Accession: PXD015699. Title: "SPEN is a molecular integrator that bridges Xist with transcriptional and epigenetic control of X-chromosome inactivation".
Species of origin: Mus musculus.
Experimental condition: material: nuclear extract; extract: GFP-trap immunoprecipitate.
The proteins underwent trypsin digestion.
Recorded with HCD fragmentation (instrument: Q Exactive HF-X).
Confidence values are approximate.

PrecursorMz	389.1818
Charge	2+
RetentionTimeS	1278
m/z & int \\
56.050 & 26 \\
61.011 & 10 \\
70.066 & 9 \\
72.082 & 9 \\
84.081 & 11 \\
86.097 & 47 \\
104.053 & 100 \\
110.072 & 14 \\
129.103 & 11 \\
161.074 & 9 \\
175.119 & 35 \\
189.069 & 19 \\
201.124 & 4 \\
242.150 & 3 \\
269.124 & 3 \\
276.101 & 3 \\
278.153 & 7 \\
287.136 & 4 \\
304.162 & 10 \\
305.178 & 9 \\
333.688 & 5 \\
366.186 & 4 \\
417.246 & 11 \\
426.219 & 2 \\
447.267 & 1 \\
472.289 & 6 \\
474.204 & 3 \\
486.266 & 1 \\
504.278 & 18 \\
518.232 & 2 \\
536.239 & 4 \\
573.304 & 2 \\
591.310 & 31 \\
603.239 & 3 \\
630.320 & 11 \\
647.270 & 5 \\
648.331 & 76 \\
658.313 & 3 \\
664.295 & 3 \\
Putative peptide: GLACEER
Confidence: toss-up
Lower-ranked matches: GAMDVER, long shot
Precursor neutral mass: 776.349 Da
Labelled peaks for the leading candidate: [(86.10, "immonium L/I"), (175.12, "y1"), (304.16, "y2"), (287.14, "y2-NH3"), (474.20, "b5"), (242.15, "b3"), (603.24, "b6")]